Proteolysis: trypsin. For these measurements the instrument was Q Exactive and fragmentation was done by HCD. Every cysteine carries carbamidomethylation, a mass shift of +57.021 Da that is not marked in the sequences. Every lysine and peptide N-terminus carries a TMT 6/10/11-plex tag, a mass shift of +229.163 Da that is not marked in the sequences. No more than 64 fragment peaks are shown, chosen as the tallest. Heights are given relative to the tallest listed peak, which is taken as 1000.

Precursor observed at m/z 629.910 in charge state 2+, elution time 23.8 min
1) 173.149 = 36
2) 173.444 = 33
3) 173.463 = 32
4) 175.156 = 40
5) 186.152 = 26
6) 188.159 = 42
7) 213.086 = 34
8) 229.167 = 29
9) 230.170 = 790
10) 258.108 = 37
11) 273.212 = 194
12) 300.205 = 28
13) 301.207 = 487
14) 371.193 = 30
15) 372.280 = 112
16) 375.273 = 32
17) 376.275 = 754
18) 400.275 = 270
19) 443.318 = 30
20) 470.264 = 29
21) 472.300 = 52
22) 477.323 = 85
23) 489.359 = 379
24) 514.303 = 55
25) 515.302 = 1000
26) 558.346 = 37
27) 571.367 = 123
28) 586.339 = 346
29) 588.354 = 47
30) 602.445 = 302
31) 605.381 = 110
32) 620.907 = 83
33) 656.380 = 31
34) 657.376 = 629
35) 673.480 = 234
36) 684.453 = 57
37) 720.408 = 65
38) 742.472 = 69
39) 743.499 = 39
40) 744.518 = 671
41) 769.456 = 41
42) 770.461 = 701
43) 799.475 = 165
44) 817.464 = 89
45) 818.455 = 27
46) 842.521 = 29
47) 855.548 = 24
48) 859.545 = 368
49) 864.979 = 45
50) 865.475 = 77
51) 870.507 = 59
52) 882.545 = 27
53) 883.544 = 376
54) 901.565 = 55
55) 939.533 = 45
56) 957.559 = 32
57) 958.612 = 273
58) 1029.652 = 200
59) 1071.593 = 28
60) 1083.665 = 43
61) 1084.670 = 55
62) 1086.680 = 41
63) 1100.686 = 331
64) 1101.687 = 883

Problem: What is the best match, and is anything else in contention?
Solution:
#1 AVDAALIK (confidence 0.99)

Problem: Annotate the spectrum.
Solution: 230.170 (tag ion), 258.108 (internal DAA), 273.212 (a1), 301.207 (b1), 371.193 (internal DAAL), 372.280 (a2), 376.275 (y1), 400.275 (b2), 489.359 (y2), 515.302 (b3), 558.346 (a4), 586.339 (b4), 602.445 (y3), 620.907 (parent-H2O^2+), 657.376 (b5), 673.480 (y4), 744.518 (y5), 770.461 (b6), 842.521 (y6-NH3), 855.548 (a7), 859.545 (y6), 883.544 (b7), 958.612 (y7)

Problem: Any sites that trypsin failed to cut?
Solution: There are none.

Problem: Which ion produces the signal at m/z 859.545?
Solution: The m/z 859.545 peak is y6, meaning the last 6 residues (DAALIK), charge 1+.